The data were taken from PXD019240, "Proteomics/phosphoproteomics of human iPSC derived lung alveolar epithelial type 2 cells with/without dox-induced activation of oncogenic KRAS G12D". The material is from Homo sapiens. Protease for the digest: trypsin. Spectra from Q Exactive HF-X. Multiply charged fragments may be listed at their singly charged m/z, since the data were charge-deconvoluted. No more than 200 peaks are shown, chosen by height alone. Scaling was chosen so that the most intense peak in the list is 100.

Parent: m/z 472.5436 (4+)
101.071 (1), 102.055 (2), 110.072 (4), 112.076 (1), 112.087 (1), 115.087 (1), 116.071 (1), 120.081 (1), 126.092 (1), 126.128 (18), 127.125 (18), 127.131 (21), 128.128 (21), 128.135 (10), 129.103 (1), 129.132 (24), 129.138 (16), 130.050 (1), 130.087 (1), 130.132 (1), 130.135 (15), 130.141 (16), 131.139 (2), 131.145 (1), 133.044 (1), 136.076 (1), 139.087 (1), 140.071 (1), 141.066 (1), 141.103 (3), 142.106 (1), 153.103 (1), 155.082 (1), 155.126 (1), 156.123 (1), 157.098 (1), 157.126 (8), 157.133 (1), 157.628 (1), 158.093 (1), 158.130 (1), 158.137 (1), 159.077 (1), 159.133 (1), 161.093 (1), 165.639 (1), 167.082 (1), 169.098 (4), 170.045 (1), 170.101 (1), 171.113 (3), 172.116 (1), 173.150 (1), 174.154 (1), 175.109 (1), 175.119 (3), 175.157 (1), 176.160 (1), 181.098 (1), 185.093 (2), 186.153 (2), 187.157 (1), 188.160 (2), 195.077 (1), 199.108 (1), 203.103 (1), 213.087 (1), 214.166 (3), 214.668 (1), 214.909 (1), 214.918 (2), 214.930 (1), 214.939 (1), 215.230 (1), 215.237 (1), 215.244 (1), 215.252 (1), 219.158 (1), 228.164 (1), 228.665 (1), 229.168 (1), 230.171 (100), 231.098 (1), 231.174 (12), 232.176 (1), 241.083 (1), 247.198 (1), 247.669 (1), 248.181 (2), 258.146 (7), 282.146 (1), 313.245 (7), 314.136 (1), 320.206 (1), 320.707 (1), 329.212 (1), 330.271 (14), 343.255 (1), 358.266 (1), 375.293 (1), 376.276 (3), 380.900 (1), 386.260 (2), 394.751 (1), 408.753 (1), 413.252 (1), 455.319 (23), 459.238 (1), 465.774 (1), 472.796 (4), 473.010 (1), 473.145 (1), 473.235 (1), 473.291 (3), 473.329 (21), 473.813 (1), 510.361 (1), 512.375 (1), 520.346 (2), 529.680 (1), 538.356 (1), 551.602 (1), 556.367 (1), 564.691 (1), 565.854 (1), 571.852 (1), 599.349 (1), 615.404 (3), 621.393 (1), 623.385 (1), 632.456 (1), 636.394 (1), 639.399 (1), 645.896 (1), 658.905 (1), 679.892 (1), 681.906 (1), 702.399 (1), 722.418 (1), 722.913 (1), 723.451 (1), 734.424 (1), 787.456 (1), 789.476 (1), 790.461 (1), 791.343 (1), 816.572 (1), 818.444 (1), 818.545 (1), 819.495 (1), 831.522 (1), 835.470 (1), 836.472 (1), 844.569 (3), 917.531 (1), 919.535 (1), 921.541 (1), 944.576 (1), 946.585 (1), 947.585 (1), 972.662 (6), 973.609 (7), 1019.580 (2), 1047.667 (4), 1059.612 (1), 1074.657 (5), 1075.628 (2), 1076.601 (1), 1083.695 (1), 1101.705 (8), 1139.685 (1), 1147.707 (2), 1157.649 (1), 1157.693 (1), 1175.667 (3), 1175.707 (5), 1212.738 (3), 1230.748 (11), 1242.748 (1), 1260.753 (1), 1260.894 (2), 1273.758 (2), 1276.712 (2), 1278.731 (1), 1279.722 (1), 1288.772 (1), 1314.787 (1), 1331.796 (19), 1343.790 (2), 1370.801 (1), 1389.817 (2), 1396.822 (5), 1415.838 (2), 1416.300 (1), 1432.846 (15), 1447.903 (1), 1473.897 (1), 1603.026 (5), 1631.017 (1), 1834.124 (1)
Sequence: K(+229.16)PTTEEK(+229.16)K(+229.16)PAA
Conf.: 0.95
Elemental formula: C76[13C]12H150N17[15N]3O24 | Monoisotopic mass: 1886.1445 Da | Share of listed intensity explained: 67% | Source protein: Large ribosomal subunit protein uL4 (RPL4, P36578) | Position in protein: 417-427 | Order not shown by the fragments: K1-P2
Fragment ions:
161.093: y_2
258.146: y_3
615.404: y_4
972.662: y_5
1101.705: y_6
1230.748: y_7
1331.796: y_8
1432.846: y_9
455.319: b_2
228.164: b_2++
556.367: b_3
329.212: b_4++
1083.695: y_6-H2O
1212.738: y_7-H2O
219.158: b_2-H2O++
538.356: b_3-H2O
639.399: b_4-H2O
320.206: b_4-H2O++
330.271: a_1
844.569: internal-EK(+229.16)K(+229.16)
973.609: internal-EEK(+229.16)K(+229.16)
102.055: imm. E
230.171: cleaved tag
126.128: reporter ion
127.125: reporter ion
127.131: reporter ion
128.128: reporter ion
128.135: reporter ion
129.132: reporter ion
129.138: reporter ion
130.132: reporter ion
130.135: reporter ion
130.141: reporter ion
131.139: reporter ion
131.145: reporter ion
228.665: b_2++ iso1
231.174: cleaved tag iso1
232.176: cleaved tag iso2